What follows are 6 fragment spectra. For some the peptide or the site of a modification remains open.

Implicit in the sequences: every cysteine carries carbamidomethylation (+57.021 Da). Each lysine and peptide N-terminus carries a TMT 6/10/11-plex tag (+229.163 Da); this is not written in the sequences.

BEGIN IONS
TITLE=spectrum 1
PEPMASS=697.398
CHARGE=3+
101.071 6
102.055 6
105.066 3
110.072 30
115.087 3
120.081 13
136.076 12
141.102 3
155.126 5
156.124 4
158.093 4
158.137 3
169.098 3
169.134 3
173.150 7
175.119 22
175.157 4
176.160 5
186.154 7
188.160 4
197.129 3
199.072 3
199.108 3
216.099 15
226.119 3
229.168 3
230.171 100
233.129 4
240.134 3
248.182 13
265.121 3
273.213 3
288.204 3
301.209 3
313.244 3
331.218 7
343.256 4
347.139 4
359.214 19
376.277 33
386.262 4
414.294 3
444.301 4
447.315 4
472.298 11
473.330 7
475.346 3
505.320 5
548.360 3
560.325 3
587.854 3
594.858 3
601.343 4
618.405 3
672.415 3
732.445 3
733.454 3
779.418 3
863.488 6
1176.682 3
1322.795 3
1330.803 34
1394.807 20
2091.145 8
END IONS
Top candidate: no peptide assigned
Precursor neutral mass: 2089.172 Da

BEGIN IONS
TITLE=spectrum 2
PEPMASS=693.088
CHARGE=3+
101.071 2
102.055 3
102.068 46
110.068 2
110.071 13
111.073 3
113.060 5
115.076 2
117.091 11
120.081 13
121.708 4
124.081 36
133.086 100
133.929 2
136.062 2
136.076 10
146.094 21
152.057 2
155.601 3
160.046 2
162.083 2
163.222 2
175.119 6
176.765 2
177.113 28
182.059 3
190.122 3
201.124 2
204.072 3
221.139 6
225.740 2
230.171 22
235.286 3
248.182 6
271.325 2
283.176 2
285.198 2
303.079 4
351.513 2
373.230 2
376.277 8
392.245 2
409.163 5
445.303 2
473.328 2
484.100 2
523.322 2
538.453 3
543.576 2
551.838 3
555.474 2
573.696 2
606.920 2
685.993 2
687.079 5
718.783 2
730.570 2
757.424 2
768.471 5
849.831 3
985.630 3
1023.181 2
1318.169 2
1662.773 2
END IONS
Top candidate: no confident match
Precursor neutral mass: 2076.242 Da

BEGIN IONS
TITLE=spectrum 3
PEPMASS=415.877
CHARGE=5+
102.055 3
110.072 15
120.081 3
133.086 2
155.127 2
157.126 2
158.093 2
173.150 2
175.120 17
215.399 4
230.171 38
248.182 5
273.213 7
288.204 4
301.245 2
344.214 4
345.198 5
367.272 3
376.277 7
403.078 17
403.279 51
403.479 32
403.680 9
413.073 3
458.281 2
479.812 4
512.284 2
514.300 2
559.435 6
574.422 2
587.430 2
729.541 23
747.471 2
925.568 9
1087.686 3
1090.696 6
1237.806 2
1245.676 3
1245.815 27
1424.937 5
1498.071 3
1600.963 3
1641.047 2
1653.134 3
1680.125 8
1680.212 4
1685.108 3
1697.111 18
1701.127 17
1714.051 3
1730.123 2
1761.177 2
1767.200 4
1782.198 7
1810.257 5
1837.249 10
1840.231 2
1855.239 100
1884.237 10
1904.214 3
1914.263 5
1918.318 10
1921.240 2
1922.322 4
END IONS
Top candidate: KM(+15.99)IKKPLER
Assignment confidence: 45%
Also possible: another sequence or form, probability 55%
Precursor neutral mass: 2074.349 Da
Ion assignments:
ion	m/z
y1	175.120
y4	514.300
b1	587.430
y1-NH3	158.093
y8-CH4SO	1424.937
b5-CH4SO	1498.071
b8-CH4SO	1837.249
b8-NH3	1884.237
a1	559.435
precursor-CH4SO^5	403.078
immonium E	102.055
intact tag	230.171

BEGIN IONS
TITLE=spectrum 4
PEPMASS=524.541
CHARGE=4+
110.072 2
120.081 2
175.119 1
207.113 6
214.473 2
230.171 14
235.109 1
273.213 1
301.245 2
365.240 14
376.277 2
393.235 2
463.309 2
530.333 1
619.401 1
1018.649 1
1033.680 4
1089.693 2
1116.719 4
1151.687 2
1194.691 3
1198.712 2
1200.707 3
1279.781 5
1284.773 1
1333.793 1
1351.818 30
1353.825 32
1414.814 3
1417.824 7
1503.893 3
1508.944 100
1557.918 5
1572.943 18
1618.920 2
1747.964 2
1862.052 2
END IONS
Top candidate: EDRSPSAIFSAELSK
Assignment confidence: 60%
Also possible: another sequence or form, probability 40%
Precursor neutral mass: 2094.135 Da
Ion assignments:
ion	m/z
y1	376.277
y2	463.309
y9	1194.691
immonium F	120.081
intact tag	230.171

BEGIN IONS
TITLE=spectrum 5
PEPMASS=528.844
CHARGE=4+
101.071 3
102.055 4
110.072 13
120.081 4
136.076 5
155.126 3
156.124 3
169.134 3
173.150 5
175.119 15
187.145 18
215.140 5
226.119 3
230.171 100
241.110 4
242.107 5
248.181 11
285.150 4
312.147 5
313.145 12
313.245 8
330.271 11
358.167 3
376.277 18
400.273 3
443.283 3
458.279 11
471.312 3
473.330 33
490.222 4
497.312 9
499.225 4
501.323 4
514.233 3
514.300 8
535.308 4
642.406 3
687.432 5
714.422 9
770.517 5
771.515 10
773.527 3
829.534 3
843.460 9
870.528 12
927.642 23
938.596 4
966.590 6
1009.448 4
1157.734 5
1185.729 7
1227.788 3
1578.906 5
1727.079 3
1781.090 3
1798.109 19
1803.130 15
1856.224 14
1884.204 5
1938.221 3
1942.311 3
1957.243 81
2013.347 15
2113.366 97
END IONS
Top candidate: EQEPKLVKPK
Assignment confidence: 25%
Also possible: another sequence or form, probability 75%
Precursor neutral mass: 2111.347 Da
Ion assignments:
ion	m/z
y1	376.277
y2	473.330
immonium Q	101.071
immonium E	102.055
intact tag	230.171

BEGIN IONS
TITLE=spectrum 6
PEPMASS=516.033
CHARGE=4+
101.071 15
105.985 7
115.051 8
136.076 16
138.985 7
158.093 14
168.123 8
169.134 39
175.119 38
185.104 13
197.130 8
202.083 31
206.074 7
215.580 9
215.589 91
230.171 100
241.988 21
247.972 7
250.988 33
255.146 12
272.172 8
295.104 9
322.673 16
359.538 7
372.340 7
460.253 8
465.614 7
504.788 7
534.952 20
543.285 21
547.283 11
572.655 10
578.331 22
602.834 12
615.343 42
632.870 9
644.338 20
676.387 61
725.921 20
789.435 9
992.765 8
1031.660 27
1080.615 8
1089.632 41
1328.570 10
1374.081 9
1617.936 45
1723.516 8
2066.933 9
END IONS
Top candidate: unidentified
Precursor neutral mass: 2060.103 Da

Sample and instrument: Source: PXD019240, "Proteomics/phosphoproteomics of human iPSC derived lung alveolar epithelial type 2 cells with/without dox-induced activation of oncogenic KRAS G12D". Sampled organism(s): Homo sapiens. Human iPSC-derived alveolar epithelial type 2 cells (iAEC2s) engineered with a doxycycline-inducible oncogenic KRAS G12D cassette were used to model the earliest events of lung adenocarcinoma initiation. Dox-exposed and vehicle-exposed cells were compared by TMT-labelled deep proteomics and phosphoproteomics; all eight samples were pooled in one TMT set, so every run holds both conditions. Proteins were cut into peptides with trypsin. Instrument used: Q Exactive HF-X. Note that fragments of known charge are reported as if singly charged.